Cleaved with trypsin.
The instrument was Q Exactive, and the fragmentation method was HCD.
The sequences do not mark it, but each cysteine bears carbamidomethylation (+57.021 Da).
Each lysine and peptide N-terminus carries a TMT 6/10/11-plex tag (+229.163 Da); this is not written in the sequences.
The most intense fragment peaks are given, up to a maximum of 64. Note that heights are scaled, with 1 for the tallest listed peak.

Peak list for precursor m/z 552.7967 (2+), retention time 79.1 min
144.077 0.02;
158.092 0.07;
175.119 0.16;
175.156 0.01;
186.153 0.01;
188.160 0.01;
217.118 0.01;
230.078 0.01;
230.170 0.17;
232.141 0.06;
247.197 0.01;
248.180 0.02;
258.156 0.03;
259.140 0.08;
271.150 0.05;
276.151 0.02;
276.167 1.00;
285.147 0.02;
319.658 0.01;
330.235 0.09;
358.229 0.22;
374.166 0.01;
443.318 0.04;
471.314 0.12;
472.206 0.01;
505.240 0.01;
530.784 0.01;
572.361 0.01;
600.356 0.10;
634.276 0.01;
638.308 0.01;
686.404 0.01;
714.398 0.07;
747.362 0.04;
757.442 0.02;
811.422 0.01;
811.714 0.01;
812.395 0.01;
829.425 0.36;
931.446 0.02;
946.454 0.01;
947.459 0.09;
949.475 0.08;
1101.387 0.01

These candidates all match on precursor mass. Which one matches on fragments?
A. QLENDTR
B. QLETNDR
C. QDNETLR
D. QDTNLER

Candidate A: QLENDTR. The b and y ion matches total 10 for A, 7 for B, 3 for C and 3 for D.

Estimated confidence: 99%
Explained peaks:
158.092 → y(1)-NH3
175.119 → y(1)
230.078 → int. ND
230.170 → tag ion
258.156 → y(2)-H2O
259.140 → y(2)-NH3
276.167 → y(2)
330.235 → a(1)
358.229 → b(1)
374.166 → y(3)-NH3
443.318 → a(2)
471.314 → b(2)
472.206 → int. LEND
505.240 → y(4)
572.361 → a(3)
600.356 → b(3)
634.276 → y(5)
686.404 → a(4)
714.398 → b(4)
747.362 → y(6)
811.422 → b(5)-H2O
812.395 → b(5)-NH3
829.425 → b(5)